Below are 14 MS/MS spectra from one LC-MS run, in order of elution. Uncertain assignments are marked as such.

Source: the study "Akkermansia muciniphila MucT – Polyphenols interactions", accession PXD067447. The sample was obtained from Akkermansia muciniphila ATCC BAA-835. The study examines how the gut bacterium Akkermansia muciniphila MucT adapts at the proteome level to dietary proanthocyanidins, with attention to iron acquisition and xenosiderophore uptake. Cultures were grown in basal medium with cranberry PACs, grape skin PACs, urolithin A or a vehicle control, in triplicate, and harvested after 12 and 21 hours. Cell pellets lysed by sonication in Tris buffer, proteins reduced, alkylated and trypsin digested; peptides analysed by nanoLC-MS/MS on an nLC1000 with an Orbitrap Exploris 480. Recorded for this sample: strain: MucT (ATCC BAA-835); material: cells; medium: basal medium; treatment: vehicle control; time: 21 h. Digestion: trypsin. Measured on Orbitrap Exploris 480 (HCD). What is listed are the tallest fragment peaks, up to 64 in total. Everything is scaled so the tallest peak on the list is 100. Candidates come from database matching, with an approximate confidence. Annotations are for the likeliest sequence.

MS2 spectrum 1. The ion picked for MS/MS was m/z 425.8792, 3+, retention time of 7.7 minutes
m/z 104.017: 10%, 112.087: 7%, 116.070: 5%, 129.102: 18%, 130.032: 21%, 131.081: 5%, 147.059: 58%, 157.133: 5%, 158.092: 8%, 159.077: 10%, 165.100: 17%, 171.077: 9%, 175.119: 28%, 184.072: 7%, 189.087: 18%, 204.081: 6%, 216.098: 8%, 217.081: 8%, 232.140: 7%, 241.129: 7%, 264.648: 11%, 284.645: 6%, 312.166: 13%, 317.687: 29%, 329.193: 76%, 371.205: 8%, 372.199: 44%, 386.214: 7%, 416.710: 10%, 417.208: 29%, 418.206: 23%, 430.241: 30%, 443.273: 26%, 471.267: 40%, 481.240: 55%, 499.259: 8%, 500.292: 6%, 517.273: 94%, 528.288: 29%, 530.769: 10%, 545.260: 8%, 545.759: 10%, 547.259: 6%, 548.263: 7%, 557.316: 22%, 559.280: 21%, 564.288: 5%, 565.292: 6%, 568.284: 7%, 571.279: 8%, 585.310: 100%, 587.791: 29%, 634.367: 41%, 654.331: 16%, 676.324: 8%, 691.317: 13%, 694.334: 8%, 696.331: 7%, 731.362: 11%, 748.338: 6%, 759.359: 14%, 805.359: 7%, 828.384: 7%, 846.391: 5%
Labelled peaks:
- immonium R-17, 112.09
- internal TG-28, 131.08
- b3^2+, 158.09
- internal TG, 159.08
- y3^2+, 165.10
- internal ST-18, 171.08
- y1, 175.12
- internal ST, 189.09
- internal TGG, 216.10
- y2, 232.14
- b2-17, 241.13
- b6^2+, 264.65
- b7-17^2+, 284.65
- y3-17, 312.17
- y3, 329.19
- b4, 372.20
- y4, 430.24
- a5, 443.27
- b5, 471.27
- y5-18, 499.26
- a6, 500.29
- y5, 517.27
- b6, 528.29
- a7, 557.32
- b7-17, 568.28
- b7, 585.31
- y6, 691.32
- a8, 731.36
- y7, 748.34
- b8, 759.36
- y8, 805.36
- b9-18, 828.38
- b9, 846.39
Call: RTGGVGGC[+71.0371]STPGR (confidence 0.90)

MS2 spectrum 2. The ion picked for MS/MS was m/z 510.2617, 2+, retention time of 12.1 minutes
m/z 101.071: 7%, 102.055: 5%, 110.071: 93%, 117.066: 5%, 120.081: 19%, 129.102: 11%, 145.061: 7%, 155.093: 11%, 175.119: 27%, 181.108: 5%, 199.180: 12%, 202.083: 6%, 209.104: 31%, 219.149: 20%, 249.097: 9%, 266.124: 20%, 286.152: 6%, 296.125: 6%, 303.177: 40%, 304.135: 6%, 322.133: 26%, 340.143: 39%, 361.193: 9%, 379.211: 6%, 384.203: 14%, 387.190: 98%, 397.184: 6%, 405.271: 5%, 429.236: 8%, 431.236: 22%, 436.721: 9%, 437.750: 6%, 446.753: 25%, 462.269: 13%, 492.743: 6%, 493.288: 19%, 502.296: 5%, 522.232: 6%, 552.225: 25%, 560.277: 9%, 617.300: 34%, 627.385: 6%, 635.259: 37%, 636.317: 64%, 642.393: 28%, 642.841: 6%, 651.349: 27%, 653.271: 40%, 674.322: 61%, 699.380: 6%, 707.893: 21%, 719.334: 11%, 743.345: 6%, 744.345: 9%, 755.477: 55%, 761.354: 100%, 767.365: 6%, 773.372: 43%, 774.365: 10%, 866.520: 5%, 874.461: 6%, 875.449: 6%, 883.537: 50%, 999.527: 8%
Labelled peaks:
- immonium H, 110.07
- immonium F, 120.08
- y1, 175.12
- a2, 219.15
- b3, 384.20
- y6^2+, 387.19
- y7^2+, 436.72
- y4, 462.27
- y5, 636.32
- y6, 773.37
Call: FVHC[+71.0371]SLSR (confidence 0.90)

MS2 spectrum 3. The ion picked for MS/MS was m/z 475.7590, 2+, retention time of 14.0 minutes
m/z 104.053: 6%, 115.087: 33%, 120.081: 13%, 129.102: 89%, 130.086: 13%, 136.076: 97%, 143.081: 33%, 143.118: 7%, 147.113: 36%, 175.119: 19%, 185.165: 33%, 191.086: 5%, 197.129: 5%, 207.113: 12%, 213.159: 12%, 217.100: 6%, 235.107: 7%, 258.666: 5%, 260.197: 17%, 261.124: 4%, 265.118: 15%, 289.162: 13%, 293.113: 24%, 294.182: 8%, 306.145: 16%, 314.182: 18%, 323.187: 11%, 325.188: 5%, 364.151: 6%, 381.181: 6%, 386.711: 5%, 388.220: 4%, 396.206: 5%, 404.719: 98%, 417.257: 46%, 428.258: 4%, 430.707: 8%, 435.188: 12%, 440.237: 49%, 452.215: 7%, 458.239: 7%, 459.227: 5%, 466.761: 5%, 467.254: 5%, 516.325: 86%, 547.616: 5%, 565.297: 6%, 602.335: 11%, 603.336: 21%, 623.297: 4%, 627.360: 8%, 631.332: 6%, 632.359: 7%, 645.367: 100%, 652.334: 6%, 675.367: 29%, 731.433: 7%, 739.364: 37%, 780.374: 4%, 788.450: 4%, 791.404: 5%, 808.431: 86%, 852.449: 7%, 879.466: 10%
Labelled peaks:
- a2, 115.09
- immonium Y, 136.08
- b2, 143.08
- y1, 175.12
- internal AY-28, 207.11
- internal AY, 235.11
- y4^2+, 258.67
- internal YE-28, 265.12
- y2, 289.16
- internal YE, 293.11
- b3, 306.15
- y5-18^2+, 314.18
- y5^2+, 323.19
- internal AYE, 364.15
- y6-17^2+, 396.21
- y6^2+, 404.72
- y3, 417.26
- b4, 435.19
- y7^2+, 440.24
- y4, 516.33
- y5-18, 627.36
- y5, 645.37
- y6-17, 791.40
- y6, 808.43
- y7, 879.47
Call: AAYEVKNR (confidence 0.99)

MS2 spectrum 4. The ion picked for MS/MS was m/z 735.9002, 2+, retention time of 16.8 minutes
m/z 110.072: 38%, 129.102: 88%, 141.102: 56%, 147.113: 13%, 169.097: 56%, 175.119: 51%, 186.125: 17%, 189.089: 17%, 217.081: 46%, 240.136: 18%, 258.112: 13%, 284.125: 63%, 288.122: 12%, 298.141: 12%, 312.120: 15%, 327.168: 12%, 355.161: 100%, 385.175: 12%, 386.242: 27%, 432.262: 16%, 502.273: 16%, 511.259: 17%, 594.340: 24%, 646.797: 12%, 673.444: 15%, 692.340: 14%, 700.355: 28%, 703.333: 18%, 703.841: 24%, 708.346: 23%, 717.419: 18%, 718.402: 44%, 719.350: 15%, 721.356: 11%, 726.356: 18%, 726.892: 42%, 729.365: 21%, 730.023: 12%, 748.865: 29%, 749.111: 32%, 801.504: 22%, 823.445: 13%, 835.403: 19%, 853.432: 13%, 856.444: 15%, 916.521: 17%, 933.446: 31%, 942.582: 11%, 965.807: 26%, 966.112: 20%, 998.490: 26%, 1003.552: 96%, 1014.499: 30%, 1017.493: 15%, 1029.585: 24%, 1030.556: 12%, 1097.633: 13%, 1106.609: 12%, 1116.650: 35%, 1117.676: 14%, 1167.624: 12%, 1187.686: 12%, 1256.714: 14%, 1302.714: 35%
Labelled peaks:
- a2, 141.10
- b2, 169.10
- y1, 175.12
- b3, 284.13
- a4, 327.17
- b4, 355.16
- internal KKE, 386.24
- y3, 432.26
- y8^2+, 502.27
- b10-18^2+, 511.26
- y10^2+, 594.34
- y5, 673.44
- precursor-18^2+, 726.89
- y6, 801.50
- y7, 916.52
- y8, 1003.55
- y9, 1116.65
- b11, 1167.62
- y10, 1187.69
- y11, 1302.71
Call: [+26.0157]-AADALSDQLKKER (confidence 0.80)

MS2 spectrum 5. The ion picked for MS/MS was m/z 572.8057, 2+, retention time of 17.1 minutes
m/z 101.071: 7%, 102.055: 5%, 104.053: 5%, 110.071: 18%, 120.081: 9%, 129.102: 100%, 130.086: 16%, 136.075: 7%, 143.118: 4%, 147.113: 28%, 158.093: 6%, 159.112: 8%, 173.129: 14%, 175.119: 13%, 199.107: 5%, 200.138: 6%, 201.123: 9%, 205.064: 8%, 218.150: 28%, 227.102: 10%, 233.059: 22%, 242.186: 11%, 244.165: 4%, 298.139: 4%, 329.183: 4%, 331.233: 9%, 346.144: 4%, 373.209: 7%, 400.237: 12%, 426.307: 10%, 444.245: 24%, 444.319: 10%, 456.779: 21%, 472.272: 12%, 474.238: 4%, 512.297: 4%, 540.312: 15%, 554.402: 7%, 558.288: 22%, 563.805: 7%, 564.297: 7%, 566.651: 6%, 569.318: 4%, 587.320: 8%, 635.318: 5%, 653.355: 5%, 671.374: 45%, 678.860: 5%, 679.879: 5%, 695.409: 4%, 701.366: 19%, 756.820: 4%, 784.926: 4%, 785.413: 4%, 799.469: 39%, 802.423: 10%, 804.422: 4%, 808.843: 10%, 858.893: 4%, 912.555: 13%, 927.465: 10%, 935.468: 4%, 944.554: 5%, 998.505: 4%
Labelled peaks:
- immonium E, 102.06
- y1-18, 129.10
- y1-17, 130.09
- y1, 147.11
- internal PE-28, 199.11
- y2-18, 200.14
- y2-17, 201.12
- a2, 205.06
- y2, 218.15
- internal PE, 227.10
- b2, 233.06
- internal IK, 242.19
- internal PEA, 298.14
- y3-18, 329.18
- b3, 346.14
- y7^2+, 400.24
- y4, 444.25
- y8^2+, 456.78
- b4, 474.24
- y9-18^2+, 512.30
- y5, 558.29
- precursor-18^2+, 563.81
- precursor-17^2+, 564.30
- b5-18, 569.32
- b5, 587.32
- y6-18, 653.36
- y6, 671.37
- b6, 701.37
- y7, 799.47
- y8, 912.56
- b8, 927.47
- b9, 998.51
Call: CEIKLNPEAK (confidence 0.99)

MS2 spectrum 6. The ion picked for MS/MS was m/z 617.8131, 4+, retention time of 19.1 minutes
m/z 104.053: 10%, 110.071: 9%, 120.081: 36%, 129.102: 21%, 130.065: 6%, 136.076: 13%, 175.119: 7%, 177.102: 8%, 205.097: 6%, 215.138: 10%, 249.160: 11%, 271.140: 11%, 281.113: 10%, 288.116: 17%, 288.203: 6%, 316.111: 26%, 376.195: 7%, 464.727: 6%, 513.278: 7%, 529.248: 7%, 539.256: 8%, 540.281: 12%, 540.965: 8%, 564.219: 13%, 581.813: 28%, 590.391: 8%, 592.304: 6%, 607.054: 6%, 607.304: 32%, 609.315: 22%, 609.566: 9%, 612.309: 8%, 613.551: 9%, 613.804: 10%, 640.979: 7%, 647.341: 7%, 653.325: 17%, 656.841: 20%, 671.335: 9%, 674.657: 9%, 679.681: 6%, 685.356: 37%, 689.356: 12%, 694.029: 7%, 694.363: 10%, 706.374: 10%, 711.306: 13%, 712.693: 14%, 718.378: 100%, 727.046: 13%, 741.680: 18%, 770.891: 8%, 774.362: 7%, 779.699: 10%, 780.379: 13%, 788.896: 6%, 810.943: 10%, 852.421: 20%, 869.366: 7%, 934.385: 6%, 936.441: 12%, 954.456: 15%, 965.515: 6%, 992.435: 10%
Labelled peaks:
- y1, 175.12
- a2, 288.12
- b2, 316.11
- y10^3+, 376.20
- b7^2+, 464.73
- y5, 513.28
- b8^2+, 529.25
- y11^2+, 607.30
- precursor-17^4+, 613.55
- precursor-17^4+ iso1, 613.80
- y17^3+, 647.34
- y12^2+, 656.84
- y18^3+, 685.36
- y13^2+, 706.37
- y19^3+, 718.38
- y14^2+, 770.89
Call: [+26.0157]-CWVNKRDEVVSQQNSRPSGPR (confidence 0.80)

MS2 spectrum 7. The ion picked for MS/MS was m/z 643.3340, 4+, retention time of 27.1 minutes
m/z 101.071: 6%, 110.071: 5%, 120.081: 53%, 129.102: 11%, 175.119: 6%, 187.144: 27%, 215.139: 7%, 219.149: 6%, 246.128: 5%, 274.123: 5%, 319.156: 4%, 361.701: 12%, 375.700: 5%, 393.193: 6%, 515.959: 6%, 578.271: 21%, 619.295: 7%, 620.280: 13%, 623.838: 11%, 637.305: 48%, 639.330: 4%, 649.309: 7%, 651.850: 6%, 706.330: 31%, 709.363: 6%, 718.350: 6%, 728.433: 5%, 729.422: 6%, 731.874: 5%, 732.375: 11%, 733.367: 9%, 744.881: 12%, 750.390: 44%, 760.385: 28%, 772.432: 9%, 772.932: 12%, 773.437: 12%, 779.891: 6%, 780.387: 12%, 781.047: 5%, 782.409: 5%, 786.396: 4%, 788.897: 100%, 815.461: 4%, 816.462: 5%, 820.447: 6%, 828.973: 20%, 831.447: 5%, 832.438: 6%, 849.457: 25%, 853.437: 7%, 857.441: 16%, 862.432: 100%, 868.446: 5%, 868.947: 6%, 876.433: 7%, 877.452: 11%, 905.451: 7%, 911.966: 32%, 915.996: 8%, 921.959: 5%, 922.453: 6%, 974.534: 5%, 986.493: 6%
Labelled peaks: no assignments
Call: unassigned

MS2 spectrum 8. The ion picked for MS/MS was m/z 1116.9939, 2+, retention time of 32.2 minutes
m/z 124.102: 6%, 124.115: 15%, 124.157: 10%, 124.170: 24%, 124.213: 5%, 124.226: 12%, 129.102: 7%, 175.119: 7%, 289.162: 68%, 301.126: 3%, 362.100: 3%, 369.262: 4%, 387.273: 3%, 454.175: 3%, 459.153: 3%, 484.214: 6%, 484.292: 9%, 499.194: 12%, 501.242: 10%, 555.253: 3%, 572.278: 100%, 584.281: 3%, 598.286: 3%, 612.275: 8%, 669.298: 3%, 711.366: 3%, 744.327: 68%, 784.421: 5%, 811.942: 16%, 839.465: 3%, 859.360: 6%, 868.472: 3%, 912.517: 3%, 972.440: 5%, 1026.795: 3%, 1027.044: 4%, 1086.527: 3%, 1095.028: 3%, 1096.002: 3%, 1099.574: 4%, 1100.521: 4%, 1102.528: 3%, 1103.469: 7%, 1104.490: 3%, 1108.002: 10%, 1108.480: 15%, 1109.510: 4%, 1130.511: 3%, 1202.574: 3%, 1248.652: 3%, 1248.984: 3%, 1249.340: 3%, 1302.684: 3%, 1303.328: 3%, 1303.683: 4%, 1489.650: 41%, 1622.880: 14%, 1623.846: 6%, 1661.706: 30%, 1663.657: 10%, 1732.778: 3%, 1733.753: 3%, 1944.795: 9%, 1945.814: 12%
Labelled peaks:
- y1, 175.12
- y3, 289.16
- b3, 369.26
- y5-17, 484.21
- b4, 484.29
- y5, 501.24
- y6-17, 555.25
- y6, 572.28
- y7-18, 669.30
- y8, 744.33
- y9, 859.36
- y10, 972.44
- precursor-17^2+, 1108.48
- b13, 1489.65
- b15, 1661.71
- b18, 1944.80
- b18 iso1, 1945.81
Call: VLRDCDVE[-18.0106]CVM[+15.9949]LDGDAPDGGR (confidence 0.25) or VLRDCD[-18.0106]VECVM[+15.9949]LDGDAPDGGR (confidence 0.15)
Localization is not certain.

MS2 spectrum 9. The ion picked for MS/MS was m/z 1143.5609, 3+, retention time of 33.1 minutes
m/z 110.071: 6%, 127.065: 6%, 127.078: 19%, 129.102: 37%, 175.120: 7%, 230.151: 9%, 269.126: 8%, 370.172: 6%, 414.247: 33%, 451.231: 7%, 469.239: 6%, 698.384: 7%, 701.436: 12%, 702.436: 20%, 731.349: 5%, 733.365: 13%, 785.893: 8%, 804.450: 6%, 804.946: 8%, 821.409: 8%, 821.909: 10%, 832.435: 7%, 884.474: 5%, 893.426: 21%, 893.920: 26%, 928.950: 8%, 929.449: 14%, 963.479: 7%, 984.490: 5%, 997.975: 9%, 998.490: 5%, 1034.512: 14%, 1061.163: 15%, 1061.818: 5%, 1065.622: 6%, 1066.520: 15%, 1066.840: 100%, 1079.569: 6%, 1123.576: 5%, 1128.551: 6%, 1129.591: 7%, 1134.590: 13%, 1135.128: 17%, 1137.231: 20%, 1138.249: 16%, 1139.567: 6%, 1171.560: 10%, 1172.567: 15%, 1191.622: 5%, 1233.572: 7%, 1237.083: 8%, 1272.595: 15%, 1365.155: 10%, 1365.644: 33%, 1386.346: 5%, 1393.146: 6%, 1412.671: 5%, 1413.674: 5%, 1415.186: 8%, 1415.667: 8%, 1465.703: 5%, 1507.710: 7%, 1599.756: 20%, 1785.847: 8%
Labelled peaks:
- immonium H, 110.07
- y1, 175.12
- b2, 230.15
- internal PGN, 269.13
- internal PGNT, 370.17
- y4, 414.25
- internal PGNTV, 469.24
- b7, 698.38
- y7, 733.37
- b14^2+, 785.89
- b15^2+, 821.41
- b15^2+ iso1, 821.91
- y8, 832.44
- b8, 884.47
- y17^2+, 893.43
- y17^2+ iso1, 893.92
- y18^2+, 928.95
- y18^2+ iso1, 929.45
- y9, 963.48
- y10, 1034.51
- b10-18, 1066.52
- b21^2+, 1128.55
- y11, 1171.56
- y11 iso1, 1172.57
- y25^2+, 1365.16
- y17, 1785.85
Call: TKPGNTVWAETTFHAPVEGTMHAMVGFDAPAR picked at isotope +2 (confidence 0.90)

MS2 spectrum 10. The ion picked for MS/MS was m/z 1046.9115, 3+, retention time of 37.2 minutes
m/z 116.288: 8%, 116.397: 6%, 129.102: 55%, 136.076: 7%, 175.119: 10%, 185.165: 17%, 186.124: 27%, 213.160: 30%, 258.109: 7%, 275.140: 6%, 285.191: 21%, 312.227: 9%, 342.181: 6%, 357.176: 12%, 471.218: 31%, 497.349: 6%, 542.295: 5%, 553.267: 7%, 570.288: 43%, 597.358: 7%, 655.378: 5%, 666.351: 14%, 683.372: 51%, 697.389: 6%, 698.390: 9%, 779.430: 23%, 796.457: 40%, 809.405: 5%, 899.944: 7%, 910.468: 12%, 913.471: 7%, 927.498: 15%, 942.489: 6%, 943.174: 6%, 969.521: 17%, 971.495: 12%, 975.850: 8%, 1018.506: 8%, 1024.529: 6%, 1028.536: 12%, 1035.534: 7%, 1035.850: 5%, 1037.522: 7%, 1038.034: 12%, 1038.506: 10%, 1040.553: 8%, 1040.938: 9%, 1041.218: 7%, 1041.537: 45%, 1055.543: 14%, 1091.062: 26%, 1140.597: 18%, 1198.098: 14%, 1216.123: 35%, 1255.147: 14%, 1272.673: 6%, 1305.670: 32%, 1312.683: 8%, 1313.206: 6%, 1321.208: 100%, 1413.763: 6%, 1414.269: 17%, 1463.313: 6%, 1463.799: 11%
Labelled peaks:
- immonium Y, 136.08
- y1, 175.12
- a2, 185.17
- b2, 213.16
- internal VGK, 285.19
- b3, 312.23
- b5, 497.35
- internal PIPFS, 542.30
- y10^2+, 597.36
- y12^2+, 698.39
- b19-18^2+, 1028.54
- b19^2+, 1037.52
- precursor-18^3+, 1040.55
- y18-18^2+, 1041.54
- y21^2+, 1216.12
- y22^2+, 1272.67
- y23-17^2+, 1312.68
- y23^2+, 1321.21
- y25^2+, 1413.76
- y25^2+ iso1, 1414.27
Call: IVVGKPIPFSQLGQYDSDEAIVSHLRLR picked at isotope +1 (confidence 0.90)

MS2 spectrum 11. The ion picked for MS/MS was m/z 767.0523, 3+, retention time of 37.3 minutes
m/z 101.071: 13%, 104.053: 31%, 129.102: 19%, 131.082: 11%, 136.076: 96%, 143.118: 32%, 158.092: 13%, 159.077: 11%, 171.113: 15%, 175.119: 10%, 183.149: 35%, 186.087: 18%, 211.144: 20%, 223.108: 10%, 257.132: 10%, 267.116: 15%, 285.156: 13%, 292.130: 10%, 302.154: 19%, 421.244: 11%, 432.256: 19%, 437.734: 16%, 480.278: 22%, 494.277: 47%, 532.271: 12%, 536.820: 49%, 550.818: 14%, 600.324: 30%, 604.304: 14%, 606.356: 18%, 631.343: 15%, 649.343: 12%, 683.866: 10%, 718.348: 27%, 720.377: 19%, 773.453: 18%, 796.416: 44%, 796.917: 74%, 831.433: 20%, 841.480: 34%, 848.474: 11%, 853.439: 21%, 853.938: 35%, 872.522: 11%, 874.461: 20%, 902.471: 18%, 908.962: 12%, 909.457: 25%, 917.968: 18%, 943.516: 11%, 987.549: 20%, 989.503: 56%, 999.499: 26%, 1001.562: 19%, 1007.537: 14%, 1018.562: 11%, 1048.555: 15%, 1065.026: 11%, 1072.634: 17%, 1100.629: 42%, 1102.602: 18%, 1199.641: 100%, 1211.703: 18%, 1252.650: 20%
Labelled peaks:
- immonium Q, 101.07
- immonium M, 104.05
- immonium Y, 136.08
- a2, 143.12
- y1-17, 158.09
- b2, 171.11
- y1, 175.12
- b3, 302.15
- y6, 649.34
- y7, 720.38
- y15^2+, 796.42
- y15^2+ iso1, 796.92
- y8, 848.47
- y16^2+, 853.44
- y16^2+ iso1, 853.94
- y17-17^2+, 908.96
- y17-17^2+ iso1, 909.46
- y10, 1048.56
- y12, 1252.65
Call: GIMYQNPELGFAEKAAGFAQR picked at isotope +1 (confidence 0.65) or GIMYQN[+0.9840]PELGFAEKAAGFAQR (confidence 0.20) or GIMYQ[+0.9840]NPELGFAEKAAGFAQR (confidence 0.10)
Deamidation and a 13C precursor both add about 1 Da.

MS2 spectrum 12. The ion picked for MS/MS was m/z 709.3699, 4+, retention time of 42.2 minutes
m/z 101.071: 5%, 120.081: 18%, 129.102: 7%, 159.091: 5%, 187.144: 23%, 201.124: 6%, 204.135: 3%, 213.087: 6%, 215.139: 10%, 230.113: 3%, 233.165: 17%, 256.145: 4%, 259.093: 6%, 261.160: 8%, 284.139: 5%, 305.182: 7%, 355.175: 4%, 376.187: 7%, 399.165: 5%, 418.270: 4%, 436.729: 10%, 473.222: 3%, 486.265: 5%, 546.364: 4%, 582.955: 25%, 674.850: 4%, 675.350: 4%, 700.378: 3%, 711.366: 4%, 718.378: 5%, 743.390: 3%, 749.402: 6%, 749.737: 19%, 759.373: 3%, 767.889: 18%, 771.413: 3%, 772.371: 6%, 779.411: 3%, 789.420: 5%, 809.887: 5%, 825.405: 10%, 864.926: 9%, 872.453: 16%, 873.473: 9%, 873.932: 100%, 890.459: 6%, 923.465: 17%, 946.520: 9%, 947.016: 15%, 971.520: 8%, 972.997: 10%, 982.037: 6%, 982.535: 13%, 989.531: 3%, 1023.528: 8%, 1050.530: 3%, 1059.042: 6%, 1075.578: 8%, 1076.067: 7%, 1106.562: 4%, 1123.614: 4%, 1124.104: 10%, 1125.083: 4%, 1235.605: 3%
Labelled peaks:
- immonium Q, 101.07
- immonium F, 120.08
- y1-18, 129.10
- immonium W, 159.09
- internal LT-28, 187.14
- y4-17^2+, 201.12
- y2, 204.14
- internal PD, 213.09
- internal LT, 215.14
- internal TQ, 230.11
- a2, 233.17
- b2, 261.16
- y3, 305.18
- b3, 376.19
- internal PDW, 399.17
- y4, 418.27
- y5, 546.36
- y14^3+, 582.96
- y11^2+, 674.85
- y11^2+ iso1, 675.35
- b6, 718.38
- y12-17^2+, 759.37
- y12^2+, 767.89
- b7-18, 771.41
- b7, 789.42
- y13^2+, 825.41
- y14-18^2+, 864.93
- b8-18, 872.45
- y14^2+, 873.93
- b8, 890.46
- y15^2+, 923.47
- b9-18, 971.52
- y16^2+, 973.00
- b9, 989.53
- y17^2+, 1023.53
- y18-17^2+, 1050.53
- y18^2+, 1059.04
- y9, 1106.56
- y10, 1235.61
Call: FLDLTQATVVPDWLEC[+71.0371]DRDKLTGK (confidence 0.70)

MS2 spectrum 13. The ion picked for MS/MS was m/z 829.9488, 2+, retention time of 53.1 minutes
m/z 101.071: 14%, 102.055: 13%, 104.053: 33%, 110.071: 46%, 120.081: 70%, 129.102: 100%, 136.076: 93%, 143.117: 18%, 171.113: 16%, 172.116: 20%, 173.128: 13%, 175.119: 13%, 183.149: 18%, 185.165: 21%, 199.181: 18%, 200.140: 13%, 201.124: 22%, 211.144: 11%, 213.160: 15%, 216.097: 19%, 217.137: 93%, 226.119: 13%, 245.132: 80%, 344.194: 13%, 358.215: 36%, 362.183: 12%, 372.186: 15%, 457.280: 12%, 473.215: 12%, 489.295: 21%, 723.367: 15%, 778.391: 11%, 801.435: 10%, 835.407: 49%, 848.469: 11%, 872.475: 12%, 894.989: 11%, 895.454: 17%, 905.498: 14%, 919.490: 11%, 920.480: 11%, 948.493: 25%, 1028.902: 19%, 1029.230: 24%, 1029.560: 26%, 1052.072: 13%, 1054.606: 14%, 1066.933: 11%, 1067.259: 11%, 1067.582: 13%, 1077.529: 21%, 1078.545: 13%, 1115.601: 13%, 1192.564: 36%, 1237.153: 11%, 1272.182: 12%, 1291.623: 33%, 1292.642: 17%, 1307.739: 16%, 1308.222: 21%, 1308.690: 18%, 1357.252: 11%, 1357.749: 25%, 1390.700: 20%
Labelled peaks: no assignments
Call: no peptide assigned

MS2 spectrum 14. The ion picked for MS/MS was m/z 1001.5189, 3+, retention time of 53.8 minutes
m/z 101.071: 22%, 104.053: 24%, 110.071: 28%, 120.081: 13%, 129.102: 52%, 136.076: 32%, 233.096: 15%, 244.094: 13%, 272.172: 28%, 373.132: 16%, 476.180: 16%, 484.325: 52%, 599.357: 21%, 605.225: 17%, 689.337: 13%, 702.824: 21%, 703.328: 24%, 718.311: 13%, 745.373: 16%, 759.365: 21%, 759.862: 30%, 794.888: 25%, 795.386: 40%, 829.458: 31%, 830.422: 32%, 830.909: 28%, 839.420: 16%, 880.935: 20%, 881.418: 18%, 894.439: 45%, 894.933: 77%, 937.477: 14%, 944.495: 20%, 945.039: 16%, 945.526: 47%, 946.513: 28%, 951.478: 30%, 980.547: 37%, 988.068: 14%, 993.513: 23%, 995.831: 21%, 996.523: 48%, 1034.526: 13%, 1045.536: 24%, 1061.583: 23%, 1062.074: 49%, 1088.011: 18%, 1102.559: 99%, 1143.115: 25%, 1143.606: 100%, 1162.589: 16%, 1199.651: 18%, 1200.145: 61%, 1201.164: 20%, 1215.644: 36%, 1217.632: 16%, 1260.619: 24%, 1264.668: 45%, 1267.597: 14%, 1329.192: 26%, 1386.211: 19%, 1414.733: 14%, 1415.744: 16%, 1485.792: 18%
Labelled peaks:
- immonium Q, 101.07
- immonium M, 104.05
- immonium H, 110.07
- immonium Y, 136.08
- b2, 233.10
- y2, 272.17
- b4, 476.18
- y4, 484.33
- y5, 599.36
- b5, 605.23
- b6, 718.31
Call: MTNEELYM[+15.9949]VRHLAAQIGTDLVDIVPR picked at isotope +2 (confidence 0.35) or MTNEELYMVRHLAAQIGTDLVDIVP[+15.9949]R picked at isotope +2 (confidence 0.15) or MTNEELYMVRH[+15.9949]LAAQIGTDLVDIVPR picked at isotope +2 (confidence 0.15)
Localization is not certain.